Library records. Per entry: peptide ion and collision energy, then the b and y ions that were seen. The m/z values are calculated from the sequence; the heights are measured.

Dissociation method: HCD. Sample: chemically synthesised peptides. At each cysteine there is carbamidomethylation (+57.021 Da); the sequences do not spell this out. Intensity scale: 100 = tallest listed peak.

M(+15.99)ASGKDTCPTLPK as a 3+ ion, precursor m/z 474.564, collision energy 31
    147.113(22) y1
    219.080(17) b2
    244.166(100) y2
    278.179(16) y5^2
    306.112(1) b3
    357.250(10) y3
    358.194(2) y6^2
    434.170(2) b8^2
    458.297(8) y4
    491.228(1) b5
    530.279(10) y9^2
    533.221(2) b10^2
    555.350(67) y5
    558.790(33) y10^2
    602.306(25) y11^2
    637.824(11) y12^2
    707.303(2) b7
    715.381(8) y6
    816.428(7) y7
    867.333(2) b8
    931.455(11) y8

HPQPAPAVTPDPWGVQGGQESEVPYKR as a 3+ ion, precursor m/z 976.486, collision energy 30
    175.119(21) y1
    235.119(54) b2
    303.214(5) y2
    314.664(1) b6^2
    350.182(2) b7^2
    363.178(15) b3
    399.716(2) b8^2
    450.240(6) b9^2
    466.277(4) y3
    531.267(13) b5
    563.330(100) y4
    568.291(9) y9^2
    596.801(6) y10^2
    604.807(9) b12^2
    625.312(15) y11^2
    662.398(21) y5
    689.341(14) y12^2
    697.846(3) b13^2
    699.357(11) b7
    726.357(21) b14^2
    738.876(7) y13^2
    767.386(21) y14^2
    775.891(4) b15^2
    791.441(6) y6
    798.426(29) b8
    860.426(7) y15^2
    868.431(2) b17^2
    878.473(27) y7
    899.473(53) b9
    908.952(99) y16^2
    1007.516(17) y8
    1014.992(20) y18^2
    1065.516(7) y19^2
    1111.553(54) b11
    1135.574(6) y9
    1192.596(16) y10
    1199.095(14) y22^2
    1208.606(3) b12
    1234.614(2) y23^2
    1249.617(53) y11
    1283.140(15) y24^2
    1377.676(34) y12
    1394.685(8) b13
    1395.696(6) y26^2
    1451.707(5) b14
    1476.744(6) y13
    1533.766(17) y14
    1550.775(6) b15
    1719.845(2) y15
    1816.898(5) y16

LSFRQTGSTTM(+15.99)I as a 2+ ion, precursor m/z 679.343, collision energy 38
    132.102(10) y1
    201.123(24) b2
    279.137(100) y2
    367.203(2) b6^2
    380.185(19) y3
    395.714(7) b7^2
    439.230(8) b8^2
    489.754(2) b9^2
    504.293(39) b4
    540.278(1) b10^2
    632.352(18) b5
    733.399(21) b6
    790.421(46) b7
    877.453(44) b8
    978.500(26) b9
    1079.548(25) b10
    1157.562(1) y10
    1226.583(5) b11
    1244.594(2) y11

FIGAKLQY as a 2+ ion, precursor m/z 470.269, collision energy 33
    182.081(26) y1
    261.160(24) b2
    310.140(11) y2
    318.181(9) b3
    389.218(4) b4
    423.224(8) y3
    517.313(31) b5
    551.319(21) y4
    622.356(11) y5
    630.397(5) b6
    679.377(100) y6
    758.456(3) b7

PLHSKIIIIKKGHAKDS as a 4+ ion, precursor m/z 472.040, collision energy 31
    106.050(23) y1
    211.144(21) b2
    221.077(10) y2
    279.138(10) y5^2
    282.169(29) b5^2
    307.648(4) y6^2
    328.526(4) y9^3
    338.711(36) b6^2
    348.203(18) b3
    349.172(9) y3
    366.221(8) y10^3
    371.696(8) y7^2
    395.253(25) b7^2
    403.915(20) y11^3
    420.209(16) y4
    435.235(11) b4
    435.743(27) y8^2
    441.610(8) y12^3
    451.795(11) b8^2
    492.285(64) y9^2
    513.319(16) y14^3
    548.827(100) y10^2
    555.694(6) b15^3
    557.268(9) y5
    559.005(91) y15^3
    563.330(29) b5
    594.037(9) b16^3
    596.700(22) y16^3
    605.369(75) y11^2
    614.289(25) y6
    661.911(16) y12^2
    676.414(18) b6
    725.959(7) y13^2
    742.384(24) y7
    769.475(12) y14^2
    789.498(7) b7
    870.479(18) y8
    983.563(10) y9
    1096.647(3) y10

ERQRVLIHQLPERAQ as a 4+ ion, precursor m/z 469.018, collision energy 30
    300.659(20) y5^2
    344.874(7) b8^3
    357.201(2) y6^2
    374.215(3) y3
    387.560(46) b9^3
    391.735(2) b6^2
    425.254(5) b10^3
    448.277(11) b7^2
    503.257(4) y4
    516.807(92) b8^2
    580.836(46) b9^2
    600.310(100) y5
    637.378(5) b10^2
    713.394(9) y6
    841.453(1) y7

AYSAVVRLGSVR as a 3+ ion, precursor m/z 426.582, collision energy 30
    175.119(4) y1
    235.108(4) b2
    322.140(1) b3
    393.751(4) y7^2
    443.285(8) y8^2
    478.804(10) y9^2
    522.320(100) y10^2
    531.325(2) y5
    603.851(12) y11^2

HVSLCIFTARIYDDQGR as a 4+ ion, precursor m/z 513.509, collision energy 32
    175.119(4) y1
    232.140(2) y2
    237.135(21) b2
    299.144(6) b5^2
    324.167(8) b3
    360.199(29) y3
    437.251(20) b4
    475.226(14) y4
    511.754(1) y8^2
    547.273(17) y9^2
    590.253(5) y5
    593.313(1) b10^2
    597.281(40) b5
    597.797(77) y10^2
    671.331(100) y11^2
    710.365(15) b6
    727.873(21) y12^2
    753.316(4) y6
    807.888(1) y13^2
    866.400(3) y7